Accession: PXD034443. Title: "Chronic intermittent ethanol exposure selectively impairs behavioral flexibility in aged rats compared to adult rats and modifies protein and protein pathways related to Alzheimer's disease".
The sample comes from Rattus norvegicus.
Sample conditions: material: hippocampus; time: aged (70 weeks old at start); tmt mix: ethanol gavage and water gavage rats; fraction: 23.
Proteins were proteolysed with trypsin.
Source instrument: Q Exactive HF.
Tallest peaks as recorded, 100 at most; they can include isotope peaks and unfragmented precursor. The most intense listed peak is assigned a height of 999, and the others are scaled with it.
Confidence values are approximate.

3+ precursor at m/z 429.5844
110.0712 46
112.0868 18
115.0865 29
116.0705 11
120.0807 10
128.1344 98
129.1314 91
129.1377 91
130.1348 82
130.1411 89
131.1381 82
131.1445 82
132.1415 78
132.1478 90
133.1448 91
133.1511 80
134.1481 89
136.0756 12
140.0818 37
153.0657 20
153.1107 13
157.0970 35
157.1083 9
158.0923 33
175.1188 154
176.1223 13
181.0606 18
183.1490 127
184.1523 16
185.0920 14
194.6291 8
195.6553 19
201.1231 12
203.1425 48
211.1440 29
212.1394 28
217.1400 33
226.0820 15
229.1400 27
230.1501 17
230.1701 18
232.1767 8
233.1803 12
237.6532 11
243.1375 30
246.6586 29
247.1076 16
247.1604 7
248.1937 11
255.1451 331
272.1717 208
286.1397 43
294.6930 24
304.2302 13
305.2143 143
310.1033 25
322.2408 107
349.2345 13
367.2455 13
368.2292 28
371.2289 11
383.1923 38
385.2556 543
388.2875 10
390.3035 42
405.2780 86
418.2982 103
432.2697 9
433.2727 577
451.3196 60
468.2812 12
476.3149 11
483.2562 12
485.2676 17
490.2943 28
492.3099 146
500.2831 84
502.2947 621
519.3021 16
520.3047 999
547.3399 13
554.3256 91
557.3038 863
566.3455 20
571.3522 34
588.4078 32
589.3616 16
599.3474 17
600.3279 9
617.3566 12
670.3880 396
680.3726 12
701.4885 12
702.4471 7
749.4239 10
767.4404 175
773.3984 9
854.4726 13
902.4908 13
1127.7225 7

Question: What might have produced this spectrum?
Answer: (tmtpro)-QSPLGDIPR - 99%

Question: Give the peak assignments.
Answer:
b2: 520.3047
y5: 557.3038
b2-18: 502.2947
b1: 433.2727
y3: 385.2556
y6: 670.3880
y2-17: 255.1451
y2: 272.1717
y7: 767.4404
y1: 175.1188
a2: 492.3099
intact tag: 305.2143
internal PL-28: 183.1490
reporter: 128.1344
reporter: 129.1314
reporter: 129.1377
reporter: 133.1448
reporter: 132.1478
reporter: 130.1411
reporter: 134.1481
a1: 405.2780
y4: 500.2831
reporter: 131.1445
reporter: 130.1348
reporter: 131.1381
reporter: 133.1511
reporter: 132.1415
internal LGD: 286.1397
internal PLGD: 383.1923
internal SP-28: 157.0970
y1-17: 158.0923
internal PL: 211.1440
y3-17: 368.2292
Imm-R-17: 112.0868
b3-18: 599.3474
a3: 589.3616
internal PL-28 isotope: 184.1523
internal SP: 185.0920
b6: 902.4908
y3-18: 367.2455
y1 isotope: 176.1223
y8: 854.4726
y4-17: 483.2562
b3: 617.3566
y7-18: 749.4239
y1-18: 157.1083
b3-17: 600.3279

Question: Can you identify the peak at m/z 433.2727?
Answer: m/z: 433.2727 | Ion: b1 | Description: the first residue (Q), charge 1+

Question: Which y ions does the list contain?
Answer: y1, y2, y3, y4, y5, y6, y7 and y8.

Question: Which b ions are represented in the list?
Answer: b1, b2, b3 and b6.